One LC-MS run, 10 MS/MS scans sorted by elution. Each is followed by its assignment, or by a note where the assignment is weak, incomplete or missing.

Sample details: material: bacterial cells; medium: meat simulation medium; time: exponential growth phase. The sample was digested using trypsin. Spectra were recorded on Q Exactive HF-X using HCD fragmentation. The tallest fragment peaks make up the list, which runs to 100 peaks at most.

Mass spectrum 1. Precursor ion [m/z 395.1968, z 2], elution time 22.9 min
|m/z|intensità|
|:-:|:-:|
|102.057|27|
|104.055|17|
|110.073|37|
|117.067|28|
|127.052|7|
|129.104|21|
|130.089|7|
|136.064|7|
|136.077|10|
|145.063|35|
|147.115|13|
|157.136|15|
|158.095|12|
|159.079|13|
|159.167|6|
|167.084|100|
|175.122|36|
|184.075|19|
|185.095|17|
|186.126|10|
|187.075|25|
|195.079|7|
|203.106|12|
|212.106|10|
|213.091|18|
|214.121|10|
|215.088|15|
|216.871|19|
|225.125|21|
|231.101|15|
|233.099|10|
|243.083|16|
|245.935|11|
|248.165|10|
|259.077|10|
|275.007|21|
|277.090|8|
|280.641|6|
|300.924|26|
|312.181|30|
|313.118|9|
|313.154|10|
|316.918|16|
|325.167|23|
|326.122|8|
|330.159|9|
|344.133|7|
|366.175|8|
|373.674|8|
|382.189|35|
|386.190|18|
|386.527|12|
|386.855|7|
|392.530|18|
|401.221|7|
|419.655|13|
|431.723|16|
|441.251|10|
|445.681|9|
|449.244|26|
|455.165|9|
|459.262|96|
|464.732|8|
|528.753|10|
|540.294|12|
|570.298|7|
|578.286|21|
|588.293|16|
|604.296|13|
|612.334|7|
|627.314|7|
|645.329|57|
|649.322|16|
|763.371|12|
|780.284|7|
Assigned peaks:
147.12 → y1+ +K
248.17 → y2+ +T
459.26 → y4+ +PN
645.33 → y6+ +GE
145.06 → b2+ +GS
129.10 → y1-H2O+
130.09 → y1-NH3+
441.25 → y4-H2O+
570.30 → y5-H2O+
627.31 → y6-H2O+
127.05 → b2-H2O+
184.08 → b3-H2O+
313.12 → b4-H2O+
117.07 → a2+
386.19 → prec-H2O++
313.15 → int PNT
102.06 → immonium E
Hits:
1. GSGEPNTK (confidence 90%)
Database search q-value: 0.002
Precursor neutral mass: 788.379 Da

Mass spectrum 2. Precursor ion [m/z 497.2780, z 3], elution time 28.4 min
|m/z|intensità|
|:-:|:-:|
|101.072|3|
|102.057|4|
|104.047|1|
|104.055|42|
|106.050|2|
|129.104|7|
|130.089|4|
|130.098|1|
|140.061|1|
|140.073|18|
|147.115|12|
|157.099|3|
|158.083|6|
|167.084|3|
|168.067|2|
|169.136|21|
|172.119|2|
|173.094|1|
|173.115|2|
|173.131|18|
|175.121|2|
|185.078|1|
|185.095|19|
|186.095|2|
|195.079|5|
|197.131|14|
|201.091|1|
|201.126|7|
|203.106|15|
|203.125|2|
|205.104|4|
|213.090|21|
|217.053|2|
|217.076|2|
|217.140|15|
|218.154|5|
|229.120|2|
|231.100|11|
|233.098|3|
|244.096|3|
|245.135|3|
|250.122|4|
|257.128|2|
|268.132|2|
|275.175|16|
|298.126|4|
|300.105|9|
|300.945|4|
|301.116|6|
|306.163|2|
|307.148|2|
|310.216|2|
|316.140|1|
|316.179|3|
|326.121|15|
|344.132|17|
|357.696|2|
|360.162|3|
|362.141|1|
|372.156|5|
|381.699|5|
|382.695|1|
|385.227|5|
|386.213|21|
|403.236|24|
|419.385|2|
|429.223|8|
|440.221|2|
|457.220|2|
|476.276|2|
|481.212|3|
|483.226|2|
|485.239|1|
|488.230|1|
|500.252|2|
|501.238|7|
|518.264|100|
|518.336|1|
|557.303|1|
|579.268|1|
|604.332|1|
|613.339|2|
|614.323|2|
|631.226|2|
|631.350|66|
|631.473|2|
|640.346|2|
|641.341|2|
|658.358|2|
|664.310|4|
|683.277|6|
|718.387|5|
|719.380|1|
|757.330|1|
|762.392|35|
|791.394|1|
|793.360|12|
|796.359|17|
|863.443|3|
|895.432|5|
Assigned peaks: nothing assigned
Hits: no reliable match
Precursor neutral mass: 1488.812 Da

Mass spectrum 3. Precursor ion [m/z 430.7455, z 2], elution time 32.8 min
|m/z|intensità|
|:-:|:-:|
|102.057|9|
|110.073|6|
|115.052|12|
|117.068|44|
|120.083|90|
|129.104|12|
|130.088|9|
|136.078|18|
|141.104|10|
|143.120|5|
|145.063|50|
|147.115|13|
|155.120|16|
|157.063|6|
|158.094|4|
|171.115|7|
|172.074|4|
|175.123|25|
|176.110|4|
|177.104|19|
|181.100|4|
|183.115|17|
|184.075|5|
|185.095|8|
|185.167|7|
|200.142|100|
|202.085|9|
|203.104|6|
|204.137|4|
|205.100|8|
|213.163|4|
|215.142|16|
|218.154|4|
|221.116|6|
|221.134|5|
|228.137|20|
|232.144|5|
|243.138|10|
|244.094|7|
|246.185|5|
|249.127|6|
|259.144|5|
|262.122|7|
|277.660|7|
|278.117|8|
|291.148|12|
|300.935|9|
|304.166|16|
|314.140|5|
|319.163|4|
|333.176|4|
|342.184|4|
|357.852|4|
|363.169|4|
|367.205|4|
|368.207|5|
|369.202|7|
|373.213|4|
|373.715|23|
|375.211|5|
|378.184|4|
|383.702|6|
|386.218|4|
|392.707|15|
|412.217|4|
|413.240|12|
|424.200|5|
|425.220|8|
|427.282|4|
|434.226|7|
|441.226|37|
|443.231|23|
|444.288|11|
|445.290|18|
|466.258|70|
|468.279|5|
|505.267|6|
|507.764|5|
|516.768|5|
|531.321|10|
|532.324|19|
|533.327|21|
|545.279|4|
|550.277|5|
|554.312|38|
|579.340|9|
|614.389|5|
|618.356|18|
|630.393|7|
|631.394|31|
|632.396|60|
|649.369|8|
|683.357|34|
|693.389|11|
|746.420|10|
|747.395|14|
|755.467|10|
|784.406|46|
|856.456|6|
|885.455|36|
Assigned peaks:
147.12 → y1+ +K
218.15 → y2+ +A
505.27 → y5+ +SEA
618.36 → y6+ +L
747.40 → y7+ +E
243.14 → b2+ +IE
129.10 → y1-H2O+
130.09 → y1-NH3+
200.14 → y2-H2O+
215.14 → a2+
102.06 → immonium E
Hits:
1. IELSEAAK (confidence 70%)
Precursor neutral mass: 859.476 Da
Further peaks fit a co-eluting peptide: SGGGFTTEIHER, charge 3, m/z 430.88; its peaks: b2+ 145.06, y1+ 175.12, b3+ 202.09, y2+ 304.17, y3+ 441.23, y4+ 554.31, y5+ 683.36, y6+ 784.41, y7+ 885.46

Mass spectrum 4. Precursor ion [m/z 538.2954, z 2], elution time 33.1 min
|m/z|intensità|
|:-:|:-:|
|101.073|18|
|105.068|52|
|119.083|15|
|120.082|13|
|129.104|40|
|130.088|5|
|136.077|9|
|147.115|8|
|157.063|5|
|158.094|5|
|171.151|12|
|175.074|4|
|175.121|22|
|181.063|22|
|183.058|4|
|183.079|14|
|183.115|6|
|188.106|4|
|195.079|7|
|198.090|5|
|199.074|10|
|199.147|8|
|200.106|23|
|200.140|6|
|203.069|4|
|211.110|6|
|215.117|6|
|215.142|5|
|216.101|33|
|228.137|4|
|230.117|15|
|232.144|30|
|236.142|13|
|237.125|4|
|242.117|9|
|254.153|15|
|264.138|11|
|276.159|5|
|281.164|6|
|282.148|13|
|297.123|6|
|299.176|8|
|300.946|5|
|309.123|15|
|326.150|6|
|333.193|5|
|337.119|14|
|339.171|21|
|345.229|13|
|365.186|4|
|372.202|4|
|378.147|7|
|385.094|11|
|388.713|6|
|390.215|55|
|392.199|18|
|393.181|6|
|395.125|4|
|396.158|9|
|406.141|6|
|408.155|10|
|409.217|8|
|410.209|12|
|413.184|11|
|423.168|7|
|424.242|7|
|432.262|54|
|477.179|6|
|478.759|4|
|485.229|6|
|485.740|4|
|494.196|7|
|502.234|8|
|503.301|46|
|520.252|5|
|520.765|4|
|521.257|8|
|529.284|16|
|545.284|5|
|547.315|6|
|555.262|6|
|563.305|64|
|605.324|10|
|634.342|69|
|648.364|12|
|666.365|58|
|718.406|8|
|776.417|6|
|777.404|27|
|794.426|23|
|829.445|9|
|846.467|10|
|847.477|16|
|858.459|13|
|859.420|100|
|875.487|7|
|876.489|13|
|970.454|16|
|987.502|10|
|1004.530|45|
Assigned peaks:
147.12 → y1+ +K
276.16 → y2+ +E
605.32 → y5+ +SIE
718.41 → y6+ +L
846.47 → y7+ +Q
230.12 → b2+ +TQ
129.10 → y1-H2O+
130.09 → y1-NH3+
829.45 → y7-NH3+
478.76 → y8-H2O++
529.28 → prec-H2O++
101.07 → immonium Q
Hits:
1. TQQLSIEEK (confidence 70%)
Precursor neutral mass: 1074.576 Da

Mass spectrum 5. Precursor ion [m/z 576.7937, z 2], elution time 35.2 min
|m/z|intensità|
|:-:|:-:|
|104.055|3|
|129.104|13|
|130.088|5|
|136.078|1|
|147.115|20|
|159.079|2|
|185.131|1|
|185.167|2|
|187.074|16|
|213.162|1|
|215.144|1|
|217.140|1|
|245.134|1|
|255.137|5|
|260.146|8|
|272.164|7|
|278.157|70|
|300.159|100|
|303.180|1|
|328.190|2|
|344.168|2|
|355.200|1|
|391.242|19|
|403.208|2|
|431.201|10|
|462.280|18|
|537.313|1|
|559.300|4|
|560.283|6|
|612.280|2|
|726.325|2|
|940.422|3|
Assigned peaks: nothing assigned
Hits: no confident match
Precursor neutral mass: 1151.573 Da

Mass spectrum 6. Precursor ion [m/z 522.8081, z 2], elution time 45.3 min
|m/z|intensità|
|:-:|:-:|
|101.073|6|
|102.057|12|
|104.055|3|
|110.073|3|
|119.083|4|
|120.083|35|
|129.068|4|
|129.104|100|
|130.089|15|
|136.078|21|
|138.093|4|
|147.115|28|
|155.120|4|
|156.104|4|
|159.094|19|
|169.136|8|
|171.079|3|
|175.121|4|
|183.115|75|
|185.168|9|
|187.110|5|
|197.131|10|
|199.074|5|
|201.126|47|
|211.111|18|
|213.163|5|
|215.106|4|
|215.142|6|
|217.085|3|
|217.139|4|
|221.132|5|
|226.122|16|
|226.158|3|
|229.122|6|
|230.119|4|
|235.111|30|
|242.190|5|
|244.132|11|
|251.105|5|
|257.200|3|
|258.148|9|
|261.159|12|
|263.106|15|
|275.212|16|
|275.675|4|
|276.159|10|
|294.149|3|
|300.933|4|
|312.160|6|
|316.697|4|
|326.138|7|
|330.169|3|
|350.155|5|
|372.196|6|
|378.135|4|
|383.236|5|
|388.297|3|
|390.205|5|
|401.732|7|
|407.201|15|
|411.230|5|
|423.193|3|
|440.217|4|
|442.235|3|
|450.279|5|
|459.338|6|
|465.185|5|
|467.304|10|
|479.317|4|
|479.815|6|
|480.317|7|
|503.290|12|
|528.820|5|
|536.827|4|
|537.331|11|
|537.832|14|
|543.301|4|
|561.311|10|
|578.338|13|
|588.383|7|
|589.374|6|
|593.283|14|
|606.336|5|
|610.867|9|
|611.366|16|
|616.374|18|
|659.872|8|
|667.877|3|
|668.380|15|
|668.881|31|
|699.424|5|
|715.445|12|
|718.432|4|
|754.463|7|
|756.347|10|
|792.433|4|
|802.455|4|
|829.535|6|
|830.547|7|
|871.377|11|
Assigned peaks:
147.12 → y1+ +K
261.16 → y2+ +N
390.21 → y3+ +E
503.29 → y4+ +L
616.37 → y5+ +L
715.45 → y6+ +V
217.09 → b2+ +ES
330.17 → b3+ +I
129.10 → y1-H2O+
130.09 → y1-NH3+
244.13 → y2-NH3+
372.20 → y3-H2O+
199.07 → b2-H2O+
312.16 → b3-H2O+
411.23 → b4-H2O+
102.06 → a1+
Hits:
1. ESIVLLENK (confidence 90%)
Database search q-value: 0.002
Precursor neutral mass: 1043.602 Da

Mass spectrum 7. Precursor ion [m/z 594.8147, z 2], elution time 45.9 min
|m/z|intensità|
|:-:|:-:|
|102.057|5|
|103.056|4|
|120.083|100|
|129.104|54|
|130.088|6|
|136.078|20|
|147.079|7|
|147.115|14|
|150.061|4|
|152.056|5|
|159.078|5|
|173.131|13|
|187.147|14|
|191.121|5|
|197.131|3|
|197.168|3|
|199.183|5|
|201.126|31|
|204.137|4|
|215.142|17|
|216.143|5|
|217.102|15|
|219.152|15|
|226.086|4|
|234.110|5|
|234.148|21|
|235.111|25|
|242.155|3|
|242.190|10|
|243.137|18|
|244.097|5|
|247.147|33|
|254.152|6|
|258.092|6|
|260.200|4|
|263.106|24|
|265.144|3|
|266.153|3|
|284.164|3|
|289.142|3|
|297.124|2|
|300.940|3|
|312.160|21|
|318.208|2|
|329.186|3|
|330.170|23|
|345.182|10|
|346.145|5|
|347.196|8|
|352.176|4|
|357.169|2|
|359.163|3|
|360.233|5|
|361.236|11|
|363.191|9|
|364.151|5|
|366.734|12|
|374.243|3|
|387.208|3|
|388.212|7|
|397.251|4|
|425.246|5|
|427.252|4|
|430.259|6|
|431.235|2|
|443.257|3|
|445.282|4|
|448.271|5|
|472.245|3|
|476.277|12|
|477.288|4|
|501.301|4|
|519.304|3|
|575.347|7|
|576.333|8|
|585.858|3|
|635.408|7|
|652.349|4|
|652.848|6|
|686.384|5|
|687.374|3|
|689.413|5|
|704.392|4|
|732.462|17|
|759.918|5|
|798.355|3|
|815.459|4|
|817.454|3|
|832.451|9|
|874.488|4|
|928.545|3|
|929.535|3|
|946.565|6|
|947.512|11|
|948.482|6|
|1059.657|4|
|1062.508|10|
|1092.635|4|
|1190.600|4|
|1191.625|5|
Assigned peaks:
147.12 → y1+ +K
204.14 → y2+ +G
374.24 → y4+ +GL
445.28 → y5+ +A
576.33 → y6+ +M
689.41 → y7+ +L
817.45 → y8+ +Q
874.49 → y9+ +G
244.10 → b2+ +EN
129.10 → y1-H2O+
130.09 → y1-NH3+
226.09 → b2-H2O+
297.12 → b3-H2O+
798.36 → b8-NH3+
102.06 → a1+
Hits:
1. ENAGQLMAGLGK (confidence 90%)
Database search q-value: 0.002
Precursor neutral mass: 1187.615 Da

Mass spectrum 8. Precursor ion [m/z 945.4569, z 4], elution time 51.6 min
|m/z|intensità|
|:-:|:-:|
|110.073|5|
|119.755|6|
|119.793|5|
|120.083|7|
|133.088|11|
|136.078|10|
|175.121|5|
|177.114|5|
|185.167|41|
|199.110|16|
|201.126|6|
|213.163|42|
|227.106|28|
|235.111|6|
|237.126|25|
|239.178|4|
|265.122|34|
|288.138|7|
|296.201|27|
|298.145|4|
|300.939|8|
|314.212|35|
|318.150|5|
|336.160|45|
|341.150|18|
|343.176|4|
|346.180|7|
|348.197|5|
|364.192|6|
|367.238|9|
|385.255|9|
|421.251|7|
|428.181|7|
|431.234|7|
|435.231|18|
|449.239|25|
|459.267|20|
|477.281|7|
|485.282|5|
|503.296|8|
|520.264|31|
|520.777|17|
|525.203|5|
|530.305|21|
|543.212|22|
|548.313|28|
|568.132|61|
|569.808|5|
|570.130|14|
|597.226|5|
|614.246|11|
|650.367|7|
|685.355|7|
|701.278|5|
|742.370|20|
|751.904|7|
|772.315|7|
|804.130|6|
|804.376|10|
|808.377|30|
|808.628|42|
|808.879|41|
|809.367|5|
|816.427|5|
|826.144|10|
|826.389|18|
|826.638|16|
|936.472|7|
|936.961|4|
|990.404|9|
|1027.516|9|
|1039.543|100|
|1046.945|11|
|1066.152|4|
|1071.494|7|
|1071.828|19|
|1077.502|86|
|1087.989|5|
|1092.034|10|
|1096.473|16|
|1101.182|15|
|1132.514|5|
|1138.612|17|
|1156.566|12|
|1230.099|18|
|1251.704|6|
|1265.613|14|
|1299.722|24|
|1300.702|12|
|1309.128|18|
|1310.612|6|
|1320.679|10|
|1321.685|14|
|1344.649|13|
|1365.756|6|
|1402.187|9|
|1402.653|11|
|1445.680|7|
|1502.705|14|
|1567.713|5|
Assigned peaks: nothing assigned
Hits: no confident match
Precursor neutral mass: 3777.798 Da

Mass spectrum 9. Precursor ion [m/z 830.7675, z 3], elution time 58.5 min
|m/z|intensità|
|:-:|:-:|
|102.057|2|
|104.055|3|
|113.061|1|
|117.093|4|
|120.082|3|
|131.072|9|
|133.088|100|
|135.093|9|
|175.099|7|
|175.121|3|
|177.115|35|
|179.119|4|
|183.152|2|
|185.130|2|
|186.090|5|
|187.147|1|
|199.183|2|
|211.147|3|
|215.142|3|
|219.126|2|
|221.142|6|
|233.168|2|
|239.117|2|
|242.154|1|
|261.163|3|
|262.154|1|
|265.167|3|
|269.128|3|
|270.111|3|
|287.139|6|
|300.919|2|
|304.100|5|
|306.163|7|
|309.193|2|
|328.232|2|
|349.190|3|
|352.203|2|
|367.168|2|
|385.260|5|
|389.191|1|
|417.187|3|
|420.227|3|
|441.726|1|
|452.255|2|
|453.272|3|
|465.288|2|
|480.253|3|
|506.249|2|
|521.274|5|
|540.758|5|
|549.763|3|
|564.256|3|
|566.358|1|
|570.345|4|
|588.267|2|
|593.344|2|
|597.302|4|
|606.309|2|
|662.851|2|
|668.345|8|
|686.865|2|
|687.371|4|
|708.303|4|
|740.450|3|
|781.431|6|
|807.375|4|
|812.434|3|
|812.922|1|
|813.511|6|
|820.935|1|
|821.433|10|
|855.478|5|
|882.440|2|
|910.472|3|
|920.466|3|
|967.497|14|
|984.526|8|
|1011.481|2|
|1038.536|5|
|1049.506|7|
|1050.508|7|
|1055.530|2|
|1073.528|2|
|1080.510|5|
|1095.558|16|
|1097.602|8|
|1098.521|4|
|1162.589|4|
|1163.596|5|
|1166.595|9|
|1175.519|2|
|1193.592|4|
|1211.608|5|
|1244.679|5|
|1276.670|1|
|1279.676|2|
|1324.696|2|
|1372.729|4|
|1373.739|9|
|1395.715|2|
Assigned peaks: nothing assigned
Hits: not identified
Precursor neutral mass: 2489.281 Da

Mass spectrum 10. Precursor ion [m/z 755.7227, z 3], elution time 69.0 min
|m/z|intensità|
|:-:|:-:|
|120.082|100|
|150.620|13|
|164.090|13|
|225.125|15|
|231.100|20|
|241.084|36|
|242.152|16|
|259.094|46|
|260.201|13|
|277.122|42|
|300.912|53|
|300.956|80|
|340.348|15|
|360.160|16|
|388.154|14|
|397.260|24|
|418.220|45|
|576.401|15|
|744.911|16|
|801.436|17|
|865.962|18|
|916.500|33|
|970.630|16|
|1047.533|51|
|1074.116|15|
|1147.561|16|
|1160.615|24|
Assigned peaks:
260.20 → y2+ +LK
397.26 → y3+ +H
916.50 → y7+
1047.53 → y8+ +M
1160.62 → y9+ +L
744.91 → y12++ +SLQ
801.44 → y13++ +L
865.96 → y14++ +E
259.09 → b2+ +EE
241.08 → b2-H2O+
388.15 → b3-H2O+
231.10 → a2+
242.15 → int LQ
277.12 → int EF
120.08 → immonium F
Hits:
1. EEFEELSLQLMQDIYHLK (confidence 99%)
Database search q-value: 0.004
Precursor neutral mass: 2264.146 Da